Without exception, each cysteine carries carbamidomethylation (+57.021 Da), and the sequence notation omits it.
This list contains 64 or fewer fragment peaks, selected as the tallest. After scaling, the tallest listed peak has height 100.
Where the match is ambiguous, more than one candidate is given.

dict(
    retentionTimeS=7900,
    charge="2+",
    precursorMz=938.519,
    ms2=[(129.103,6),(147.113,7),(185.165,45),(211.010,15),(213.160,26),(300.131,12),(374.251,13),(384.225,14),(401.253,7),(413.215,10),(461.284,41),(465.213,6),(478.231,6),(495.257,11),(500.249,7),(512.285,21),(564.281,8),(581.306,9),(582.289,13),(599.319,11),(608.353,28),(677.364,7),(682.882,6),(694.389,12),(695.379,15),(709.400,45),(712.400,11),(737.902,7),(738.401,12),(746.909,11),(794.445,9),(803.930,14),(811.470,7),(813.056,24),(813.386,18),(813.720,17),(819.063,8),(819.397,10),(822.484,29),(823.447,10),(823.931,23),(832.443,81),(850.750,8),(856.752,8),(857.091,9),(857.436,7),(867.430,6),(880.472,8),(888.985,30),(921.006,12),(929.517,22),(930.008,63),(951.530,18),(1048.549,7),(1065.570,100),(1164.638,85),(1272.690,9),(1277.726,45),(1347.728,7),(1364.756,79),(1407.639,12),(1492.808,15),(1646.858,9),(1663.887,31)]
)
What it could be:
1. VIGNQSLVNELTFSARK | 0.99
Cleavages seen: 15 of 16
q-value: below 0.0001
Protein match: Delta(3,5)-Delta(2,4)-dienoyl-CoA isomerase, mitochondrial (Ech1, O35459)
Taxon: Mus musculus
Assigned peaks: y_1-H2O 129.103, y_1 147.113, a_2 185.165, b_2 213.160, int(GNQ) 300.131, y_3 374.251, b_4 384.225, int(IGNQ) 413.215, y_4 461.284, b_5-NH3 495.257, b_5 512.285, b_6-H2O 581.306, b_6-NH3 582.289, b_6 599.319, y_5 608.353, y_12++ 682.882, b_7-H2O 694.389, b_7-NH3 695.379, y_6 709.400, b_7 712.400, y_13-H2O++ 737.902, y_13-NH3++ 738.401, y_13++ 746.909, b_8-NH3 794.445, y_14++ 803.930, b_8 811.470, y_7 822.484, y_15-NH3++ 823.931, y_15++ 832.443, y_16-NH3++ 880.472, y_16++ 888.985, precursor-H2O++ 929.517, precursor-NH3++ 930.008, y_8 951.530, y_9-NH3 1048.549, y_9 1065.570, y_10 1164.638, y_11 1277.726, y_12-NH3 1347.728, y_12 1364.756, y_13 1492.808, y_15-NH3 1646.858, y_15 1663.887

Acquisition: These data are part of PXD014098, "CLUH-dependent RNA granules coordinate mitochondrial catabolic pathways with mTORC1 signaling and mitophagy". Source species: Mus musculus. Experimental condition: material: primary hepatocytes; genotype: liver-specific Cluh knockout. Protein cleavage by trypsin. Precursors were fragmented using HCD; instrument: Q Exactive.